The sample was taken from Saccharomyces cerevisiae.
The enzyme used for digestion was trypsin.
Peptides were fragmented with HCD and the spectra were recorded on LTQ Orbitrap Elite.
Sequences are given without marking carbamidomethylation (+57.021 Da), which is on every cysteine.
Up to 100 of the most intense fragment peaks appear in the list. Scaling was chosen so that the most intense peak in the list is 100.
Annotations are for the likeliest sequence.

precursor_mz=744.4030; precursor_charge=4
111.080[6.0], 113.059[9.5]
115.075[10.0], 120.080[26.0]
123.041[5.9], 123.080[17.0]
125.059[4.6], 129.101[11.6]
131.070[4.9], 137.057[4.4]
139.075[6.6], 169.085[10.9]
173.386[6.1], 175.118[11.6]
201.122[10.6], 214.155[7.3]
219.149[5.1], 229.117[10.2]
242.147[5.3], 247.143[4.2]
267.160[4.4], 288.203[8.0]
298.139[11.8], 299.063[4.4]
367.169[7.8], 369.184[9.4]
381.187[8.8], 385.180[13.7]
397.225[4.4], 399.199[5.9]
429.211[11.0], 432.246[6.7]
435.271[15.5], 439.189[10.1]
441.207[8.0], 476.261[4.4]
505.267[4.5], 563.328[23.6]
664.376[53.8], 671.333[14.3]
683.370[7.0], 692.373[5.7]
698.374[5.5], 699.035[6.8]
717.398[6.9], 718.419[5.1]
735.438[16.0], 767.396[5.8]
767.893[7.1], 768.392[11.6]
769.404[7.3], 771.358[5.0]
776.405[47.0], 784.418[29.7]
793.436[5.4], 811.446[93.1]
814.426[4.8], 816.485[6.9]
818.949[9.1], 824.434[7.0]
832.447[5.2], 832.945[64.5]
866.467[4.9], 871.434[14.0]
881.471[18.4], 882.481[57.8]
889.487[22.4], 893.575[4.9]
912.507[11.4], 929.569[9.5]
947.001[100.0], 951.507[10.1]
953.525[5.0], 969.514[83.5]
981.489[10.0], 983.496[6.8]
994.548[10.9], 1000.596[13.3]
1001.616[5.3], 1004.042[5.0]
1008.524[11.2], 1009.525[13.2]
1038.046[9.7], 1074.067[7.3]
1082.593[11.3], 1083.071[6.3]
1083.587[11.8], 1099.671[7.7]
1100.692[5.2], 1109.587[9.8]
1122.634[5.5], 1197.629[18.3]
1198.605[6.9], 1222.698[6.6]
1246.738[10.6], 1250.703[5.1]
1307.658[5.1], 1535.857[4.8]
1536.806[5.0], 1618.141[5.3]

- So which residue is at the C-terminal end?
  Arginine (R)

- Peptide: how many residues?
  The peptide is 26 residues long.

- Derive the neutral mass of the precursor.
  Neutral mass: 2973.583 Da; formula: (m/z − 1.00728) × 4.

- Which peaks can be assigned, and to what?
  175.118	y1 +R
288.203	y2 +L
435.271	y3 +F
563.328	y4 +Q
664.376	y5 +T
811.446	y6 +F
882.481	y7 +A
969.514	y8 +S
1082.593	y9 +I
1197.629	y10 +D
429.211	b4
671.333	b6 +EL
784.418	b7 +I
912.507	b8 +K
1250.703	b11 +PIQ
683.370	b12 2+ +N[Deamidated]
776.405	b14 2+ +GE
832.945	b15 2+ +I
889.487	b16 2+ +I
947.001	b17 2+ +D
698.374	b19 3+ +IS
793.436	y6-H2O
397.225	y6-H2O 2+
951.507	y8-H2O
767.396	b7-NH3
767.893	b14-NH3 2+
824.434	b15-NH3 2+
1038.046	b19-H2O 2+
1074.067	b20-NH3 2+
201.122	int. IS
214.155	int. IQ-CO
229.117	int. ID
242.147	int. IQ
120.080	immonium F
768.392	b14-NH3 2+ M+1
1083.587	y9 M+1

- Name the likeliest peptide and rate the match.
  DNKAELIKPIQN[Deamidated]GEIIDISAFTQFLR, very likely

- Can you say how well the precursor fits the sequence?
  Theory gives m/z 744.4026; the error is then +0.6 ppm.